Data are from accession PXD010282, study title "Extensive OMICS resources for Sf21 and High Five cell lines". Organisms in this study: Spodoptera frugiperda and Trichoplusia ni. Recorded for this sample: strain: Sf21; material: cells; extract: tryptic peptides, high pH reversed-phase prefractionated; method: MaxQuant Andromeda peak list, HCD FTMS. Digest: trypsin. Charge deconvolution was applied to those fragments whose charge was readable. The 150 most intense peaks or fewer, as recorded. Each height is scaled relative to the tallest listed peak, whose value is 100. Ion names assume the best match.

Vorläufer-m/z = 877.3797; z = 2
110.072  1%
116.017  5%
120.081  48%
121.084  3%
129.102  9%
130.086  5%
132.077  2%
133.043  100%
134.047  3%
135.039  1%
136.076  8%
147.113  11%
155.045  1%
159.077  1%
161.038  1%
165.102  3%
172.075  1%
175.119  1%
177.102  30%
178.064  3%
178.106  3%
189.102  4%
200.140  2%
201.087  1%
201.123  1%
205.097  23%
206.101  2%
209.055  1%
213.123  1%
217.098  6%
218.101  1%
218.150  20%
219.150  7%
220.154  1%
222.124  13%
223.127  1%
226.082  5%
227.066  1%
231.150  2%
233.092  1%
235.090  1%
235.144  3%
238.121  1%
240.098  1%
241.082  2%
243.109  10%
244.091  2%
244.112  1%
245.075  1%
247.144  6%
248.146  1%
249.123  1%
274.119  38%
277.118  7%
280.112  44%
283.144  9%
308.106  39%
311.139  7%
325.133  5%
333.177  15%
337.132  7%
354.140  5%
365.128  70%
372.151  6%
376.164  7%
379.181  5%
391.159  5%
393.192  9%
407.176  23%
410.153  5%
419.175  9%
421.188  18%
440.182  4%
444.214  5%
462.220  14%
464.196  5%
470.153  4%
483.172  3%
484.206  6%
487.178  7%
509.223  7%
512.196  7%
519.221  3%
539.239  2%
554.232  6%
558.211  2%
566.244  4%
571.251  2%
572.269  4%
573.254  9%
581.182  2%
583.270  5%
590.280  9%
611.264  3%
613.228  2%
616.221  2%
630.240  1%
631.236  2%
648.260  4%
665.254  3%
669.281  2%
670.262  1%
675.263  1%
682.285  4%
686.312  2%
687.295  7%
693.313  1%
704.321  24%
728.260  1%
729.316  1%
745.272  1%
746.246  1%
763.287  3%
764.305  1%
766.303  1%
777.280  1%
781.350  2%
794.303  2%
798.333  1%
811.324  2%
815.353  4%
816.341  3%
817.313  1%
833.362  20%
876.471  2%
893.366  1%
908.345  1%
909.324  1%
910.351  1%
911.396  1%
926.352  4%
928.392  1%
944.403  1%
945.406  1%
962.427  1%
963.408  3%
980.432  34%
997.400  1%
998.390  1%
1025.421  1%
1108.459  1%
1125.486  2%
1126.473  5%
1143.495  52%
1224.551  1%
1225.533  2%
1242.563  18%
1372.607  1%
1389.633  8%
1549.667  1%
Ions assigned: 120.081 imm. F | 121.084 imm. F iso1 | 129.102 y1-H2O | 130.086 y1-NH3 | 133.043 imm. C(cam) | 134.047 imm. C(cam) iso1 | 136.076 imm. Y | 147.113 y1 | 177.102 a2 | 178.106 a2 iso1 | 200.140 y2-H2O | 201.123 y2-NH3 | 205.097 b2 | 206.101 b2 iso1 | 218.150 y2 | 219.150 int FV-CO | 220.154 int FV-CO iso1 | 226.082 int EN-H2O | 227.066 int ED-H2O | 243.109 int NQ | 244.091 int EN | 244.112 int NQ iso1 | 245.075 int ED | 247.144 int FV | 248.146 int FV iso1 | 249.123 int FE-CO | 277.118 int FE | 280.112 int FC[+57.0215]-CO | 283.144 int YF-CO | 308.106 int FC[+57.0215] | 311.139 int YF | 333.177 y3 | 337.132 a3 | 354.140 int ENQ-H2O | 365.128 b3 | 372.151 int ENQ | 391.159 int FEN | 407.176 int C[+57.0215]FV | 440.182 int YFE | 462.220 y4 | 487.178 int NQED | 512.196 b4 | 519.221 int FENQ | 572.269 y5-H2O | 573.254 y5-NH3 | 583.270 a5 | 590.280 y5 | 611.264 b5 | 686.312 y6-H2O | 687.295 y6-NH3 | 704.321 y6 | 815.353 y7-H2O | 816.341 y7-NH3 | 833.362 y7 | 962.427 y8-H2O | 963.408 y8-NH3 | 980.432 y8 | 1125.486 y9-H2O | 1126.473 y9-NH3 | 1143.495 y9 | 1224.551 y10-H2O | 1225.533 y10-NH3 | 1242.563 y10 | 1372.607 y11-NH3 | 1389.633 y11 | 1549.667 y12
Peptide call: GFC[+57.0215]FVYFENQEDAK - firm, 99%
PTMs: carbamidomethylation on C3 | Chemical formula: C80H108N18O25S | Calculated mass: 1752.7454 Da | Explained intensity: 76% | Backbone bonds with an ion: 12 of 13 | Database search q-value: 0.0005 | Observed mass: 1752.745 Da